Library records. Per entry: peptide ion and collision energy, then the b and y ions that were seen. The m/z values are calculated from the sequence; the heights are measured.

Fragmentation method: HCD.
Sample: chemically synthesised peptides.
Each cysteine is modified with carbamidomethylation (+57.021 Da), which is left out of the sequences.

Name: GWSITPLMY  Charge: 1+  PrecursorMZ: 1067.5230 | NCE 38
[182.0812,151] y(1),
[244.1080,675] b(2),
[313.1216,999] y(2),
[331.1401,383] b(3),
[426.2057,108] y(3),
[444.2242,21] b(4),
[523.2585,201] y(4),
[545.2719,66] b(5),
[624.3062,58] y(5),
[642.3246,14] b(6),
[737.3902,11] y(6)

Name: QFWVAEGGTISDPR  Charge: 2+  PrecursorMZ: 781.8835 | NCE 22
[175.1190,53] y(1),
[272.1717,999] y(2),
[276.1343,195] b(2),
[387.1987,64] y(3),
[462.2136,268] b(3),
[474.2307,131] y(4),
[561.2820,157] b(4),
[632.3191,54] b(5),
[644.3200,66] y(12)++,
[688.3624,46] y(6),
[745.3839,146] y(7),
[761.3617,125] b(6),
[802.4053,469] y(8),
[931.4479,253] y(9),
[1002.4850,566] y(10),
[1101.5535,249] y(11),
[1287.6328,188] y(12),
[1291.5953,155] b(12)

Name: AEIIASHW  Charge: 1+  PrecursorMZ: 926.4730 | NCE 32
[201.0870,232] b(2),
[314.1711,525] b(3),
[342.1561,999] y(2),
[427.2551,203] b(4),
[429.1881,453] y(3),
[500.2252,342] y(4),
[613.3093,130] y(5),
[722.3832,160] b(7),
[726.3933,101] y(6)

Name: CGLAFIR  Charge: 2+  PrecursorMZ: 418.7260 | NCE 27
[175.1190,124] y(1),
[218.0594,431] b(2),
[288.2030,114] y(2),
[310.2000,31] y(5)++,
[331.1435,327] b(3),
[402.1806,31] b(4),
[435.2714,405] y(3),
[506.3085,999] y(4),
[549.2490,9] b(5),
[619.3926,471] y(5),
[676.4141,417] y(6)

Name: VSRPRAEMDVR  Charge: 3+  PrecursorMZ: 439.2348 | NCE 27
[175.1190,36] y(1),
[187.1077,6] b(2),
[274.1874,505] y(2),
[298.6850,15] b(5)++,
[334.2036,2] b(6)++,
[343.2088,12] b(3),
[389.2143,4] y(3),
[398.7249,20] b(7)++,
[464.2451,5] b(8)++,
[487.2478,25] y(8)++,
[520.2548,13] y(4),
[521.7585,999] b(9)++,
[565.2984,2] y(9)++,
[571.2928,22] b(10)++,
[608.8144,2] y(10)++,
[649.2974,3] y(5),
[720.3345,8] y(6)

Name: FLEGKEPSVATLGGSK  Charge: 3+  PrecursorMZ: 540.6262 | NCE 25
[147.1128,72] y(1),
[234.1448,21] y(2),
[261.1598,325] b(2),
[291.1663,15] y(3),
[317.1819,26] y(7)++,
[348.1878,140] y(4),
[390.2024,48] b(3),
[401.2107,29] b(7)++,
[444.7267,46] b(8)++,
[458.7585,72] y(10)++,
[461.2718,102] y(5),
[494.2609,47] b(9)++,
[529.7795,36] b(10)++,
[562.3195,190] y(6),
[575.3188,30] b(5),
[587.3273,66] y(12)++,
[615.8381,239] y(13)++,
[633.3566,311] y(7),
[680.3594,999] y(14)++,
[704.3614,80] b(6),
[732.4250,63] y(8),
[736.9014,191] y(15)++,
[801.4141,80] b(7),
[819.4570,35] y(9),
[888.4462,75] b(8),
[916.5098,125] y(10),
[987.5146,47] b(9),
[1045.5524,43] y(11)